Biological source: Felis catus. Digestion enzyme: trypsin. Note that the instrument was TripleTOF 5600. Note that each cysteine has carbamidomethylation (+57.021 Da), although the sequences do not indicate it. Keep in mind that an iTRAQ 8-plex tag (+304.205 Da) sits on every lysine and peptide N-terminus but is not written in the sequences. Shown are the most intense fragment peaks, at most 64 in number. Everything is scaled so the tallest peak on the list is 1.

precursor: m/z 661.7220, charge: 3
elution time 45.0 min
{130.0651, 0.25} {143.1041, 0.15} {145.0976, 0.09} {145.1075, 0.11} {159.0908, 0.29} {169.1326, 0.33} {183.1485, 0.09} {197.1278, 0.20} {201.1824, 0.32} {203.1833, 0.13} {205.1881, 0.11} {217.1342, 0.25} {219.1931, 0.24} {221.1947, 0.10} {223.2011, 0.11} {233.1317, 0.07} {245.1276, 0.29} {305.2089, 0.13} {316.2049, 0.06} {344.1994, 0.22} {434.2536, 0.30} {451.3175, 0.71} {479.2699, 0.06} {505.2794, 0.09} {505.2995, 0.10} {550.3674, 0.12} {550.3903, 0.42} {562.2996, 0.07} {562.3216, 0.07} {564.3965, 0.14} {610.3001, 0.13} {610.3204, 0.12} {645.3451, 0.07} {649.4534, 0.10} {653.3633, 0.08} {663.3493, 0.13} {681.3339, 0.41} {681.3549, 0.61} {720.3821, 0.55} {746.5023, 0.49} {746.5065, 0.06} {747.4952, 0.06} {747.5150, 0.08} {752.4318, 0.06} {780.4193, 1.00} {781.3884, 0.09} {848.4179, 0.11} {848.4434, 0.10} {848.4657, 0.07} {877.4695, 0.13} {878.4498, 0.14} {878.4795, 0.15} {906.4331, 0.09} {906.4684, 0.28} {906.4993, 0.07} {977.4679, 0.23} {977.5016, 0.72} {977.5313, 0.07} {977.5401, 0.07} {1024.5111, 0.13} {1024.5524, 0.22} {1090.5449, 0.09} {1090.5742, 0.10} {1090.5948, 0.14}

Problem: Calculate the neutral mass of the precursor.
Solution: 1982.144 Da, obtained as 3 × (m/z − 1.00728).

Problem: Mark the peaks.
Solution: {"451.3175": "y1 +K", "550.3903": "y2 +V", "649.4534": "y3 +V", "746.5065": "y4 +P", "434.2536": "b1 +E", "505.2995": "b2 +A", "562.3216": "b3 +G", "663.3493": "b4 +T", "720.3821": "b5 +G", "906.4684": "b6 +W", "977.5016": "b7 +A", "1090.5742": "b8 +L", "645.3451": "b4-H2O", "344.1994": "internal FPV", "159.0908": "imm. W"}

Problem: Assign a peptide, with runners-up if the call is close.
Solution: EAGTGWALFPVVK [99%]
Probable second peptide in the scan: SSMAVPFVVVPLK (3+, m/z 661.40): b3 610.3204, b4 681.3549, b5 780.4193, b6 877.4695